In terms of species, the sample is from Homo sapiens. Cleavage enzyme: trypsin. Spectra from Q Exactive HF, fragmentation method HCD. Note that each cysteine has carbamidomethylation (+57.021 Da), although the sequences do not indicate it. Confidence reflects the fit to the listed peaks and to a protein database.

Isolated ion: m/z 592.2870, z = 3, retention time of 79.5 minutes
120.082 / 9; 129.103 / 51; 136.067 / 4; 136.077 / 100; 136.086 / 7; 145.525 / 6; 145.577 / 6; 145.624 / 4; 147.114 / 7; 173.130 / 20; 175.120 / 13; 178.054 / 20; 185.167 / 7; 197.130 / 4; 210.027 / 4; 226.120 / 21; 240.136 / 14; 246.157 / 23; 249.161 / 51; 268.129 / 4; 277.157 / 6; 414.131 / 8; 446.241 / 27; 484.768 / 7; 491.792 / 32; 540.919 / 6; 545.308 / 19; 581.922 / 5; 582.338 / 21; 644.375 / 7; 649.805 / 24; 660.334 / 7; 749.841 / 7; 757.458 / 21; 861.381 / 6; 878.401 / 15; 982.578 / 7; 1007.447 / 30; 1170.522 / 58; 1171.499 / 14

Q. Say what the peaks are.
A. y1 +R = 175.120, y2 +A = 246.157, y4 +AE = 446.241, y5 +V = 545.308, y6 +D = 660.334, y7 +W(diox) = 878.401, y8 +E = 1007.447, y9 +Y = 1170.522, y10++ +K = 649.805, y12++ +AE = 749.841, b2 +YL = 277.157, y7-NH3 = 861.381, a2 = 249.161, imm(Y) = 136.077

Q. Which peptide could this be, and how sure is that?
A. YLAEKYEW(diox)DVAEAR (90%)

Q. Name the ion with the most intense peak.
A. Peak m/z 136.077 -> imm(Y): the immonium ion of tyrosine.